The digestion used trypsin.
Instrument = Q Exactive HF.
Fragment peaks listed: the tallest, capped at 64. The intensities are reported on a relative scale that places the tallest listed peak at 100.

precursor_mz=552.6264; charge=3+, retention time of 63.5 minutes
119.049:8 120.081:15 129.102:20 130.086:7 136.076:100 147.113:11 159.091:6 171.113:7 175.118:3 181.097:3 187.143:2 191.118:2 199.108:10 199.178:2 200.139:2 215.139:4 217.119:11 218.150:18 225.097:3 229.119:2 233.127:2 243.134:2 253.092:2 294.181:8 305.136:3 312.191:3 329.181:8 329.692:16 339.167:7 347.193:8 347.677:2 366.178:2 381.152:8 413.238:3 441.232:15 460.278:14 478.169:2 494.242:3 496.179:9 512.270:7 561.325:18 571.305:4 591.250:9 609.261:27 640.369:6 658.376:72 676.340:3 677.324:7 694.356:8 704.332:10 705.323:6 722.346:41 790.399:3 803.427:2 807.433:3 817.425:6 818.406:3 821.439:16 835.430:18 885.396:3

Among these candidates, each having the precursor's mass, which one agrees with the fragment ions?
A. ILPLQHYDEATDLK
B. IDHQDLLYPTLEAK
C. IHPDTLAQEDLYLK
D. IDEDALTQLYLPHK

IDHQDLLYPTLEAK, listed as B. b and y ions that find a matching peak: 2 for A, 15 for B, 1 for C and 3 for D.

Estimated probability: 99%
Annotation: 147.113 [y1]; 218.150 [y2]; 347.193 [y3]; 460.278 [y4]; 561.325 [y5]; 658.376 [y6]; 329.692 [y6^2+]; 821.439 [y7]; 229.119 [b2]; 366.178 [b3]; 494.242 [b4]; 609.261 [b5]; 305.136 [b5^2+]; 722.346 [b6]; 835.430 [b7]; 129.102 [y1-H2O]; 130.086 [y1-NH3]; 200.139 [y2-H2O]; 329.181 [y3-H2O]; 640.369 [y6-H2O]; 803.427 [y7-H2O]; 591.250 [b5-H2O]; 704.332 [b6-H2O]; 705.323 [b6-NH3]; 817.425 [b7-H2O]; 818.406 [b7-NH3]; 694.356 [a6]; 807.433 [a7]; 171.113 [int PT-CO]; 181.097 [int PT-H2O]; 187.143 [int TL-CO]; 199.108 [int PT]; 215.139 [int TL]; 225.097 [int DH-CO]; 243.134 [int LE]; 253.092 [int DH]; 294.181 [int PTL-H2O]; 312.191 [int PTL]; 381.152 [int DHQ]; 441.232 [int PTLE]; 496.179 [int DHQD]; 512.270 [int PTLEA]; 136.076 [imm Y]